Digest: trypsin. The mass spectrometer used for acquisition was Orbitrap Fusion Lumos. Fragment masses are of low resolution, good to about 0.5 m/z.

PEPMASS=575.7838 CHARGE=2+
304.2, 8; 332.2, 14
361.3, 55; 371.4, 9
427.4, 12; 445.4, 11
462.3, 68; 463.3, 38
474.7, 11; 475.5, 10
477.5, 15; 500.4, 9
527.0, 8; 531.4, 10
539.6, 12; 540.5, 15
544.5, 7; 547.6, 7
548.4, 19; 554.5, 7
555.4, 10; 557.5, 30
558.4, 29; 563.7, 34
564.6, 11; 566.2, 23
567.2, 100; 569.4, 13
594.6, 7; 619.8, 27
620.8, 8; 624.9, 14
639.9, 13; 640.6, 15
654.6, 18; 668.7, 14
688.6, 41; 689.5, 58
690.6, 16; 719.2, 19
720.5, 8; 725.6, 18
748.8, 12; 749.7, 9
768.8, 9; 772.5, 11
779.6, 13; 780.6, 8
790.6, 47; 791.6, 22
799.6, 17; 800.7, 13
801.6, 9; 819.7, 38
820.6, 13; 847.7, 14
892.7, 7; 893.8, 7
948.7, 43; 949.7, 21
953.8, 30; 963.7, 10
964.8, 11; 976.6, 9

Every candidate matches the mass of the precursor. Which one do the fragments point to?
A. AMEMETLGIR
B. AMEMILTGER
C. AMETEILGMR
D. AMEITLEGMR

Which one? B, AMEMILTGER. Matched ions (b and y): 8 for A, 14 for B, 6 for C and 7 for D.

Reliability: confident, 99%
Interpreted peaks:
- precursor-H2O 2+, 567.2
- y4, 462.3
- b6, 689.5
- y3, 361.3
- b7, 790.6
- y8, 948.7
- y6, 688.6
- y7, 819.7
- b7 isotope, 791.6
- y8 isotope, 949.7
- b6 isotope, 690.6
- y9 2+, 540.5
- b3, 332.2
- y7 isotope, 820.6
- y4-NH3 or b4-H2O, 445.4
- b7-H2O, 772.5
- b9, 976.6